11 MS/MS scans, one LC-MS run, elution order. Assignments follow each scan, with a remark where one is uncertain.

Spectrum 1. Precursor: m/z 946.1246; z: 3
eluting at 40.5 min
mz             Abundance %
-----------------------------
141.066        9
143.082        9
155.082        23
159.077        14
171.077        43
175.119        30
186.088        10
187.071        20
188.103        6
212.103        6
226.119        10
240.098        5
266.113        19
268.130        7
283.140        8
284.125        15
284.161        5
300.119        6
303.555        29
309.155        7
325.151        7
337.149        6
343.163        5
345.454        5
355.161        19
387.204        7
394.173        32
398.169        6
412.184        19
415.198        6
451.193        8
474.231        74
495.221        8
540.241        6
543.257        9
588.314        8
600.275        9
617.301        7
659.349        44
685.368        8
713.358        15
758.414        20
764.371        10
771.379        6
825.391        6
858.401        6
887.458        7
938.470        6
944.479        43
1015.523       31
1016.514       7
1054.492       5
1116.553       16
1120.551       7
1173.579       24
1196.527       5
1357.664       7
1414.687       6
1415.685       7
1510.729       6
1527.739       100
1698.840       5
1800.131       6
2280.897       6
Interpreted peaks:
143.082  int(P(ox)G-28)
155.082  int(GP)
159.077  a2
171.077  int(P(ox)G)
175.119  y1
186.088  int(QG)
187.071  b2
226.119  int(GPA)
268.130  int(GPP(ox))
283.140  int(QGP)
284.125  int(P(ox)GP(ox))
284.161  int(GLP(ox))
300.119  int(P(ox)GE)
325.151  int(GPP(ox)G)
343.163  int(P(ox)AGT)
355.161  int(P(ox)GP(ox)A)
412.184  int(EQGP)
415.198  int(PP(ox)GF)
451.193  b5-18
474.231  y4
540.241  b6
543.257  int(PP(ox)GFQ)
600.275  int(PP(ox)GFQG)
659.349  y6
758.414  y7
764.371  y16(2+)
887.458  y8
944.479  y9
1015.523  y10
1116.553  y11
1120.551  y23(2+)
1173.579  y12
1196.527  b13
1357.664  y14
1414.687  y15
1415.685  y15 13C
1510.729  y16-17
1527.739  y16
First choice: GEQGPAGPP(ox)GFQGLP(ox)GP(ox)AGTAGEVGKP(ox)GER
Match confidence: 0.70
Runners-up: none
Neutral mass: 2835.352 Da

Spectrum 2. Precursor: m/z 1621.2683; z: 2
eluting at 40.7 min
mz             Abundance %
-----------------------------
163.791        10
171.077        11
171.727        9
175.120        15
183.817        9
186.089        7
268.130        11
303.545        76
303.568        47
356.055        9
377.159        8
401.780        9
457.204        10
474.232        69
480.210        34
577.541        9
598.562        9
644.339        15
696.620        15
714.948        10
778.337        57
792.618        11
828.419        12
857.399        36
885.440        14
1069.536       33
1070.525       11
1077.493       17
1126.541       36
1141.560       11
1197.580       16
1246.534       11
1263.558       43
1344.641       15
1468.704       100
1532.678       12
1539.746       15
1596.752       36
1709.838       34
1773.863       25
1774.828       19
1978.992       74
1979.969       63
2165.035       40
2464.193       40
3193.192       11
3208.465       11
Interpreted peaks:
171.077  int(P(ox)G)
175.120  y1
268.130  int(GPP(ox))
457.204  y4-17
474.232  y4
480.210  int(PP(ox)GPD)
644.339  y6
778.337  b9
828.419  y8
885.440  y9
1069.536  y11
1077.493  b12
1126.541  y12
1197.580  y13
1246.534  b14-17
1263.558  b14
1468.704  y16
1532.678  b17
1539.746  y17
1596.752  y18
1709.838  y19
1773.863  b20
1978.992  y22
2165.035  y24
2464.193  y27
First choice: GPSGPP(ox)GPDGNKGEP(ox)GVLGAP(ox)GTAGPSGPSGLP(ox)GER
Match confidence: 0.30
Runners-up: none
Neutral mass: 3240.522 Da

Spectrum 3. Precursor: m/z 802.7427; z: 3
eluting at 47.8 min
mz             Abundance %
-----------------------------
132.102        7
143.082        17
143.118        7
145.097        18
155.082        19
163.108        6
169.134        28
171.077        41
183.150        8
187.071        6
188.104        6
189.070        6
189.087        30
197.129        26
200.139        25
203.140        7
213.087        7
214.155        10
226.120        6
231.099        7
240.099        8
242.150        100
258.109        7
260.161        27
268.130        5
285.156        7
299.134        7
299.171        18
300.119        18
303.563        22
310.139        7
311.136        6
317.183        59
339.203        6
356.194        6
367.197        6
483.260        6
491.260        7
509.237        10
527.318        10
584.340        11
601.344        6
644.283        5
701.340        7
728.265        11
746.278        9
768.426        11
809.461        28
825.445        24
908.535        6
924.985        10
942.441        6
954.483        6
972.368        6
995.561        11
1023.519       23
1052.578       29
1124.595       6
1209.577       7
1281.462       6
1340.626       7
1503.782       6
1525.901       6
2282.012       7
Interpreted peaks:
214.155  a3
242.150  b3
260.161  y2
285.156  int(GQV)
299.134  int(P(ox)GQ)
299.171  y3-18
300.119  int(GEP(ox))
317.183  y3
527.318  y5
584.340  y6
768.426  y8
825.445  y9
954.483  y10
1124.595  y12
1503.782  y16-18
First choice: AGLMGEP(ox)GRP(ox)GQVGLEGPSGPIGP(ox)K
Match confidence: 0.30
Runners-up: none
Neutral mass: 2405.206 Da

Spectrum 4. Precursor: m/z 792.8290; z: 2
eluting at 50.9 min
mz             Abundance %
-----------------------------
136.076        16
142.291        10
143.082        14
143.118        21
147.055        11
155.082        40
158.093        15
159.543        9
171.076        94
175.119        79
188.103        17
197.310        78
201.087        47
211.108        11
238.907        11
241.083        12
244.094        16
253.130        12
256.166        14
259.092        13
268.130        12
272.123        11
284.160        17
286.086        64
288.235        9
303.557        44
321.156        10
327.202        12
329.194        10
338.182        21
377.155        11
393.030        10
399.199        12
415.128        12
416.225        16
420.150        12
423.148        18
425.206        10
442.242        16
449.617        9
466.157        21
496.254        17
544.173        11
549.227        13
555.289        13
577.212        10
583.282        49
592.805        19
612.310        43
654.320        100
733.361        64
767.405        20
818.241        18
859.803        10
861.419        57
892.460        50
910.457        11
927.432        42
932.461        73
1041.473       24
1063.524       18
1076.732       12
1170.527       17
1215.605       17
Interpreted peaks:
136.076  Y immonium
158.093  y1-17
175.119  y1
272.123  int(AAE)
286.086  b3
321.156  y2-17
338.182  y2
415.128  b4
496.254  y4
544.173  b5
583.282  y5
654.320  y6
767.405  y7
818.241  b7
927.432  y8
1041.473  y9
1170.527  y10
First choice: C(pyrocam)AAEENC(cam)LASSAYR
Match confidence: 0.70
Runners-up: none
Neutral mass: 1583.643 Da

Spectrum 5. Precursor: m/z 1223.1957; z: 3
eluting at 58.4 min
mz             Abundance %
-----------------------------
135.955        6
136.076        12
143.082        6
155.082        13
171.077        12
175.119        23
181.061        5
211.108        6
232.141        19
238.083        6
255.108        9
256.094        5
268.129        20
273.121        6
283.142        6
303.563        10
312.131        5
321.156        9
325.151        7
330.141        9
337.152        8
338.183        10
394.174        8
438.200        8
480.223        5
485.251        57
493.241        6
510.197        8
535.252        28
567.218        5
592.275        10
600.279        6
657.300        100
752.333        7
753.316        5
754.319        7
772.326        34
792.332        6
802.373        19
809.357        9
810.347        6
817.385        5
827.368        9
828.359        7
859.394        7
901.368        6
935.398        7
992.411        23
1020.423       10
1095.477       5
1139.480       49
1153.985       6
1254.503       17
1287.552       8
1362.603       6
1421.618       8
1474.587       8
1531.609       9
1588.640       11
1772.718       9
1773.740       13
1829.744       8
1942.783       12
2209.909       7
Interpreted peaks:
136.076  Y immonium
143.082  int(P(ox)G-28)
155.082  int(GP)
171.077  int(P(ox)G)
175.119  y1
211.108  int(PP(ox))
255.108  b3-18
256.094  b3-17
268.129  int(GPP(ox))
273.121  b3
283.142  int(QGP)
312.131  b4-18
321.156  y2-17
325.151  int(GPP(ox)G)
330.141  b4
338.183  y2
438.200  int(P(ox)GPP(ox)G)
485.251  y3
493.241  int(PAGPP(ox)G)
535.252  int(PP(ox)GPP(ox)G)
600.279  y4
657.300  y5
752.333  b9-18
753.316  b9-17
754.319  y6-18
772.326  y6
809.357  b10-18
810.347  b10-17
827.368  b10
935.398  y7
992.411  y8
1020.423  y19(2+)
1139.480  y9
1153.985  y22(2+)
1254.503  y10
1287.552  y25(2+)
1474.587  y12
1531.609  y13
1588.640  y14
1772.718  y16
1829.744  y17
1942.783  y18
2209.909  y21
First choice: GSQGSQGPAGPP(ox)GPP(ox)GPP(ox)GPP(ox)GPSGGGYDFGYDGDFYR
Match confidence: 0.65
Runners-up: none
Neutral mass: 3666.565 Da

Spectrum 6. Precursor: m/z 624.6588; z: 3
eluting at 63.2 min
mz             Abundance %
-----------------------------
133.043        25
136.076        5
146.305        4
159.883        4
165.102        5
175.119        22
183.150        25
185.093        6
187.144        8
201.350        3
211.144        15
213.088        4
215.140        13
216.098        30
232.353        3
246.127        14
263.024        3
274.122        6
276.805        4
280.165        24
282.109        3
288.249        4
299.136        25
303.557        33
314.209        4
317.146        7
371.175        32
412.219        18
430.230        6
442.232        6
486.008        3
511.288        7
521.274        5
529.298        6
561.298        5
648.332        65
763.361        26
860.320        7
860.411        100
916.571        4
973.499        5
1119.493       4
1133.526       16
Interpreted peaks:
133.043  C(cam) immonium
175.119  y1
183.150  int(PI-28)
185.093  int(PD-28)
187.144  int(TI-28)
211.144  int(PI)
213.088  int(PD)
215.140  int(TI)
216.098  b2
246.127  int(IC(cam)-28)
274.122  int(IC(cam))
299.136  b3-18
314.209  int(TIV)
317.146  b3
371.175  int(PIC(cam))
412.219  b4-18
430.230  b4
511.288  b5-18
529.298  b5
561.298  y5
648.332  y6
763.361  y7
860.411  y8
973.499  y9
1133.526  y10
First choice: SQTIVPIC(cam)LPDSGLSER
Match confidence: 0.99
Runners-up: none
Monoisotopic mass: 1870.9459 Da | Error: +4.6 ppm | Neutral mass: 1870.955 Da

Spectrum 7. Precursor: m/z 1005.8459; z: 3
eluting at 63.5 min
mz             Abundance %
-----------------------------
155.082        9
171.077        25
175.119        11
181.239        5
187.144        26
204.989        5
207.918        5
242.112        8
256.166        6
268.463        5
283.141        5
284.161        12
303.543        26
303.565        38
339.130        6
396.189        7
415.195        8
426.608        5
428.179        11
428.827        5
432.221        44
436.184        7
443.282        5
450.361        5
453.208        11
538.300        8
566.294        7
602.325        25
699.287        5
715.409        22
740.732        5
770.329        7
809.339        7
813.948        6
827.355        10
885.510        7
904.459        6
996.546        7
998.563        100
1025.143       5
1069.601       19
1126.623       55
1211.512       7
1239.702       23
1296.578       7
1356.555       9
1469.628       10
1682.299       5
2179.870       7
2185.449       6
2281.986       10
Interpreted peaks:
155.082  b2
171.077  int(P(ox)G)
175.119  y1
242.112  b3
283.141  int(GPQ)
284.161  int(P(ox)GI)
396.189  int(P(ox)GPQ)
415.195  y4-17
428.179  b5
432.221  y4
453.208  int(P(ox)GPQG)
566.294  int(P(ox)GPQGL)
602.325  y6
699.287  b8
715.409  y7
770.329  b9
809.339  b10-18
827.355  b10
885.510  y9
998.563  y10
1069.601  y11
1126.623  y12
1211.512  b14
1239.702  y13
First choice: GPSGEP(ox)GTAGP(ox)P(ox)GTP(ox)GPQGLLGAP(ox)GILGLP(ox)GSR
Match confidence: 0.60
Runners-up: GPSGEP(ox)GTAGPP(ox)GTP(ox)GP(ox)QGLLGAP(ox)GILGLP(ox)GSR (confidence 0.05)
Positional isomers that this scan does not fully resolve.
Neutral mass: 3014.516 Da

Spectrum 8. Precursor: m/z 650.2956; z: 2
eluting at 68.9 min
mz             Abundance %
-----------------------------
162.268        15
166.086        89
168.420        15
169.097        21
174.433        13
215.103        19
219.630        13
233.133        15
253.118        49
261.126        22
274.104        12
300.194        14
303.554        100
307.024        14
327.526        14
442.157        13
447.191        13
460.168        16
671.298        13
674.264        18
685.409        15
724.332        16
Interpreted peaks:
166.086  y1
215.103  b2
253.118  y2
274.104  int(SGE)
447.191  int(ADIM(ox))
674.264  b7
First choice: VDSGEADIM(ox)ISF
Match confidence: 0.85
Runners-up: none
Monoisotopic mass: 1298.5700 Da | Error: +5.1 ppm | Neutral mass: 1298.577 Da

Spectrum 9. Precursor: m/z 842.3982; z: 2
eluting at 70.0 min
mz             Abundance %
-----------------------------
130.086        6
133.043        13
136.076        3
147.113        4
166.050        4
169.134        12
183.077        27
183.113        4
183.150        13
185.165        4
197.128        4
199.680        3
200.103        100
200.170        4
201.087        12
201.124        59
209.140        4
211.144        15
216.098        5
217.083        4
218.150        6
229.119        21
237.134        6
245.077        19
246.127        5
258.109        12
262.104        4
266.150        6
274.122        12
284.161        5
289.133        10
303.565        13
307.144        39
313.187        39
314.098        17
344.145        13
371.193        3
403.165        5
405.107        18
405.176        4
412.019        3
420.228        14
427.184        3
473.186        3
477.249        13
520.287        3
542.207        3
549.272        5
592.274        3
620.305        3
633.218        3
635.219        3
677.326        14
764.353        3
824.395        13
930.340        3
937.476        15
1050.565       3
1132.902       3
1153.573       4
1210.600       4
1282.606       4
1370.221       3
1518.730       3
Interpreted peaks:
130.086  y1-17
133.043  C(cam) immonium
147.113  y1
201.124  a2
229.119  b2
258.109  int(GAE)
289.133  y2-18
307.144  y2
344.145  b3
371.193  int(GAEI)
403.165  int(EC(cam)I)
405.107  int(DEC(cam))
405.176  int(FGAE)
420.228  y3
473.186  b4
549.272  y4
620.305  y5
633.218  b5
677.326  y6
824.395  y7
937.476  y8
1050.565  y9
1210.600  y10
First choice: DIDEC(cam)ILFGAEIC(cam)K picked at isotope +1
Match confidence: 0.99
Runners-up: none
Monoisotopic mass: 1681.7691 Da | Neutral mass: 1682.782 Da (M+1 peak)

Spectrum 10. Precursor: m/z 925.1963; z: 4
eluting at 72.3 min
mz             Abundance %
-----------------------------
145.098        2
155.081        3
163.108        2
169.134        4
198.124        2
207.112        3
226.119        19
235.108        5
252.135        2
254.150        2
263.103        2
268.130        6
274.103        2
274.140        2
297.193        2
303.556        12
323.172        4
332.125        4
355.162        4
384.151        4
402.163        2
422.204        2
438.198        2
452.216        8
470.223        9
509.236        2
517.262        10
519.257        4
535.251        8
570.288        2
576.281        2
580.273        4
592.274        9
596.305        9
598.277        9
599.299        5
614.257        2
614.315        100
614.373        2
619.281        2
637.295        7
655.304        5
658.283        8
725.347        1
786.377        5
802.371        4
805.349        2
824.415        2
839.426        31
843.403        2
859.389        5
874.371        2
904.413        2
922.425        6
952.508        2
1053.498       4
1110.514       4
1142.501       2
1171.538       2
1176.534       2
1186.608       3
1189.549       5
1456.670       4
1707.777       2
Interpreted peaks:
155.081  int(GP)
198.124  int(PQ-28)
207.112  int(FS-28)
226.119  int(PQ)
235.108  int(FS)
252.135  int(PGP)
254.150  int(GPV)
263.103  int(FD)
268.130  int(GPP(ox))
274.103  b3
323.172  int(PQP)
384.151  b5-18
402.163  b5
422.204  int(PGPP(ox)G)
438.198  int(P(ox)GP(ox)PG)
517.262  y4
519.257  int(PGPP(ox)GP)
535.251  int(PP(ox)GP(ox)PG)
570.288  a7
580.273  b7-18
596.305  y5-18
598.277  b7
614.315  y5
637.295  b8-18
655.304  b8
725.347  y6-17
839.426  y7
904.413  b11-18
922.425  b11
952.508  y8
1171.538  b14-18
1186.608  y10
1189.549  b14
1456.670  b17
First choice: TGDAGPVGPP(ox)GP(ox)PGPP(ox)GPPGPPSGGFDFSFLPQPP(ox)QEK
Match confidence: 0.20
Runners-up: TGDAGPVGP(ox)PGPP(ox)GPP(ox)GPPGPPSGGFDFSFLPQPP(ox)QEK (confidence 0.20)
Positional isomers that this scan does not fully resolve.
Neutral mass: 3696.756 Da

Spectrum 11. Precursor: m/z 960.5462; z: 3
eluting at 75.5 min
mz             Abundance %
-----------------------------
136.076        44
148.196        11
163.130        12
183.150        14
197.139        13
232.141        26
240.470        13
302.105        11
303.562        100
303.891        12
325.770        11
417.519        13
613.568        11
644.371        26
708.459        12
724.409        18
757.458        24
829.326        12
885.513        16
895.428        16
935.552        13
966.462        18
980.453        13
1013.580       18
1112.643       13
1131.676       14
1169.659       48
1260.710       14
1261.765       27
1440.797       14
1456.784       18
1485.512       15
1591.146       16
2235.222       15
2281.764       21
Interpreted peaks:
136.076  Y immonium
232.141  y2
644.371  y6
724.409  b7
757.458  y7
885.513  y8
1013.580  y9
1112.643  y10
1169.659  y11
1261.765  b12
First choice: TRPGLQAPLLTLYSAQGVQQLGLELGR
Match confidence: 0.90
Runners-up: none
Monoisotopic mass: 2878.6029 Da | Error: +4.8 ppm | Neutral mass: 2878.617 Da

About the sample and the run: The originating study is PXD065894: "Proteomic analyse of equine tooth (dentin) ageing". Material from Equus caballus was analysed. Conditions of this sample: material: dentin. Proteins were proteolysed with trypsin. Recorded on Q Exactive HF.